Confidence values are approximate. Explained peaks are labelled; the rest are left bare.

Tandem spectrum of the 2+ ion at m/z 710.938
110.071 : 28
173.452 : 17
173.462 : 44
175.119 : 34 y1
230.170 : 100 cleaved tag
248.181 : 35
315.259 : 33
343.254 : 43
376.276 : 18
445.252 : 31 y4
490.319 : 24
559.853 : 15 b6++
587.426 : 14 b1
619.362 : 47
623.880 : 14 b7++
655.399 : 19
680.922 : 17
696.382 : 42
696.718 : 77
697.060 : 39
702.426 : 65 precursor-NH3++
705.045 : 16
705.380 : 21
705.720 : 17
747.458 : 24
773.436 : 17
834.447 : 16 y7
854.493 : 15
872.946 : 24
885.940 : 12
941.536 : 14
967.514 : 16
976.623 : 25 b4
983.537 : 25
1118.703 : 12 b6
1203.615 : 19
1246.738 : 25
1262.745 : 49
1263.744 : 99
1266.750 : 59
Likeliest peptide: (+229.16)-K(+229.16)FIEAAQR, 0.95
Modifications: a TMT 6/10/11-plex tag on the N-terminus and a TMT 6/10/11-plex tag on K1 | Molecular formula: C59[13C]8H111N15[15N]2O16 | Calculated mass: 1419.8604 Da | Explained intensity: 26% | Cleavages seen: 4 of 7 | Residues whose order the peaks leave open: F2-E4

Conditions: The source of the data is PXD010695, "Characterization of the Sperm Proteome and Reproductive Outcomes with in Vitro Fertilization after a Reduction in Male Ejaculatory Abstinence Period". The sample under study is from Homo sapiens. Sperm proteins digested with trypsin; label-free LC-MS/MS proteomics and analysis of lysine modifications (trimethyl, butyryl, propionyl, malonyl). The sample: material: sperm from semen; clinical group: normal. Protease used: trypsin. The measurements used Orbitrap Fusion as the mass spectrometer and HCD for fragmentation.